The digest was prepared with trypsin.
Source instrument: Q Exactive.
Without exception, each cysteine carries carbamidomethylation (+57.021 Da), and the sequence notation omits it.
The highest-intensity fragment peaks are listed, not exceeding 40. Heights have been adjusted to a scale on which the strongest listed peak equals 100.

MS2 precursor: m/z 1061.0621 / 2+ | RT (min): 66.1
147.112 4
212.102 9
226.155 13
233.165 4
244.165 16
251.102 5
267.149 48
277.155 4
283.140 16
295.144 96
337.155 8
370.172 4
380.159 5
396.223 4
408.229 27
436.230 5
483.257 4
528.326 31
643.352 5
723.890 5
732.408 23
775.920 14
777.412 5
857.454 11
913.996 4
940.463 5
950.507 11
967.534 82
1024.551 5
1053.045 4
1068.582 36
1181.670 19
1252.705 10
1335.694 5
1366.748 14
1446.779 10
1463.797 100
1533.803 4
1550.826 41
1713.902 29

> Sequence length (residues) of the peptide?
18 residues in total.

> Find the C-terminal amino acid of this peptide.
K (lysine).

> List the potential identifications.
FFIYSPNALTPQVDRQPK
ID confidence: 0.99

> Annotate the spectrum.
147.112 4 y1
212.102 9 internal-PN
226.155 13 y2-H2O
233.165 4 ?
244.165 16 y2
251.102 5 internal-YS
267.149 48 a2
277.155 4 internal-IY
283.140 16 internal-PNA
295.144 96 b2
337.155 8 ?
370.172 4 internal-SPNA
380.159 5 ?
396.223 4 internal-PNAL
408.229 27 b3
436.230 5 ?
483.257 4 ?
528.326 31 y4
643.352 5 y5
723.890 5 y13-NH3++
732.408 23 y13++
775.920 14 y14++
777.412 5 ?
857.454 11 y15++
913.996 4 y16++
940.463 5 b8
950.507 11 y8-NH3
967.534 82 y8
1024.551 5 ?
1053.045 4 ?
1068.582 36 y9
1181.670 19 y10
1252.705 10 y11
1335.694 5 ?
1366.748 14 y12
1446.779 10 y13-NH3
1463.797 100 y13
1533.803 4 y14-NH3
1550.826 41 y14
1713.902 29 y15

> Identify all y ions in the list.
y1, y2, y4, y5, y8, y9, y10, y11, y12, y13, y14, y15 and y16.

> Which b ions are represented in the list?
b2, b3 and b8.

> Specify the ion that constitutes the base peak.
The identity of the m/z 1463.797 peak is y13: the last 13 residues (PNALTPQVDRQPK), charge 1+.